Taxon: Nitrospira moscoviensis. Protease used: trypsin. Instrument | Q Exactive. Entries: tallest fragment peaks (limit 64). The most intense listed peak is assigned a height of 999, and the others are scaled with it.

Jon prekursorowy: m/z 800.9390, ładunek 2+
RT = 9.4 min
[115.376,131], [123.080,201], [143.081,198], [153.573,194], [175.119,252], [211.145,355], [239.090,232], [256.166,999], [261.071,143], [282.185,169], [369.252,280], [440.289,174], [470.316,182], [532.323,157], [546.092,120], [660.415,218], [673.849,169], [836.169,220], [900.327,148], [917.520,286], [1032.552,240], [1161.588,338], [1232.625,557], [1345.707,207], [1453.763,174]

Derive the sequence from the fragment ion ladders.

Precursor m/z 800.9390, charge 2+, neutral mass 1599.863 Da.

y series, read from the C-terminus, beginning at water plus a proton (19.018):
y1 175.119: +156.101 = R
y(n) 532.323: +357.204 = an unassigned stretch
y(n) 660.415: +128.092 = K
y(n) 917.520: +257.105 = maybe A + W, or E + Q; order not shown
y(n) 1032.552: +115.032 = D
y(n) 1161.588: +129.036 = E
y(n) 1232.625: +71.037 = A
y(n) 1345.707: +113.082 = L/I
Difference between MH+ and the last y ion: 255.16 = maybe R + V; order not shown

b ions, from the N-terminus, starting at a proton (1.007):
b2 143.081: +142.074 = perhaps A + A
b3 256.166: +113.085 = L/I
b4 369.252: +113.086 = L/I
b5 440.289: +71.037 = A

What the steps support is (142.074 Da)LLAED(257.105 Da)K(357.204 Da)R; they leave the rest open. L = Leu or Ile.

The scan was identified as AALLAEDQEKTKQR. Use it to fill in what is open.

AA accounts for the 142.074 gap (calc. 142.074).
QE accounts for the 257.105 gap (calc. 257.101).
TKQ accounts for the 357.204 gap (calc. 357.201).
Its calculated mass is 1599.858 Da, and the precursor gives 1599.863.

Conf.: 0.99
Annotated peaks:
175.119  y_1
532.323  y_4
660.415  y_5
917.520  y_7
1032.552  y_8
1161.588  y_9
1232.625  y_10
1345.707  y_11
143.081  b_2
256.166  b_3
369.252  b_4
440.289  b_5